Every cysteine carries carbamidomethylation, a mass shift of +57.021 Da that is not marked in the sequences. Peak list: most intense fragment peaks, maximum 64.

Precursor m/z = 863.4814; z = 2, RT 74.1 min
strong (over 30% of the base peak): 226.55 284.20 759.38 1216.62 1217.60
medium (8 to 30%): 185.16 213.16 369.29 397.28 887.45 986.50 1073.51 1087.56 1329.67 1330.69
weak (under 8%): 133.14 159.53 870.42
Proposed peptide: IVALIETVQPVCVER
Assignment confidence: very strong, 99%
Calculated monoisotopic mass: 1724.9495 Da; Intensity explained: 63%; Bonds covered: 8 of 14; Neutral mass: 1724.948 Da
Ions assigned: {"185.16": "a2", "213.16": "b2", "284.20": "b3", "369.29": "a4", "397.28": "b4", "759.38": "y6", "870.42": "y7-NH3", "887.45": "y7", "986.50": "y8", "1087.56": "y9", "1216.62": "y10", "1329.67": "y11"}

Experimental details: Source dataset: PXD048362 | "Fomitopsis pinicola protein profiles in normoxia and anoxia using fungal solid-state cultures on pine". Biological source: Fomitopsis pinicola. The sample was digested using trypsin. These spectra were measured on Orbitrap Exploris 480.